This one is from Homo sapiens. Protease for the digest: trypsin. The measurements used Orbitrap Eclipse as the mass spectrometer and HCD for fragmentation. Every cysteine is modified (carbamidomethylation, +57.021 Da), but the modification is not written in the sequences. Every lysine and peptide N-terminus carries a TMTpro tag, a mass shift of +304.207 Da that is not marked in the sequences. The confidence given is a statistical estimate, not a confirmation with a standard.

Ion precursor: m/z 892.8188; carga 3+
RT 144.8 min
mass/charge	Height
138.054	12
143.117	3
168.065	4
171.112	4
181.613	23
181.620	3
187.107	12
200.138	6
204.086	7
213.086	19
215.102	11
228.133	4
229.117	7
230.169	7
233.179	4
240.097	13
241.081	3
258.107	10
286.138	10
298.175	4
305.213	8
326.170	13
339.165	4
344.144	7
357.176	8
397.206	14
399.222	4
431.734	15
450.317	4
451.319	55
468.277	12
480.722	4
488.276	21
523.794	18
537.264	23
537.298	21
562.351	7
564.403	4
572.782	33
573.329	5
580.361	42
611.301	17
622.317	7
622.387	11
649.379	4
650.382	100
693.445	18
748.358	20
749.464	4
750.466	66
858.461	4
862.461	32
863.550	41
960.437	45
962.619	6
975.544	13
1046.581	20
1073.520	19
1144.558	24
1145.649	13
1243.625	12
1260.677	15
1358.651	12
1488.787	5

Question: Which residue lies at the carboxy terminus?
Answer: Lysine, K.

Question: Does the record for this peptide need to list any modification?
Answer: Yes, record phosphorylation on S2.

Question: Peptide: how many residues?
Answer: It has 18 residues.

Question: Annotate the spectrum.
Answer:
mz,ion
451.319,y1
580.361,y2
693.445,y3
750.466,y4
863.550,y5
962.619,y6
468.277,b1
748.358,b3
960.437,b5
1073.520,b6
1144.558,b7
1243.625,b8
1358.651,b9
562.351,y2-H2O
537.298,b2-H3PO4
650.382,b3-H3PO4
862.461,b5-H3PO4
975.544,b6-H3PO4
1046.581,b7-H3PO4
1145.649,b8-H3PO4
1260.677,b9-H3PO4
1488.787,b11-H3PO4
143.117,int AV-CO
171.112,int AV
187.107,int VD-CO
200.138,int QV-CO
213.086,int PD
215.102,int VD
228.133,int QV
229.117,int DL
240.097,int EQ-H2O
258.107,int EQ
286.138,int AVD
326.170,int IPD
339.165,int VEQ-H2O
344.144,int DVE
357.176,int VEQ
397.206,int PDLA
399.222,int DLAV
611.301,int PDLAVD
305.213,intact tag

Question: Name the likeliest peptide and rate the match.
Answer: YS[Phospho]IPDLAVDVEQVIGLEK, very strong, 99%

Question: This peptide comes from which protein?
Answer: Rap guanine nucleotide exchange factor 2 (RAPGEF2, Q9Y4G8), residues 500 to 517.

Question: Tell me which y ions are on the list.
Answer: y1, y2, y3, y4, y5 and y6.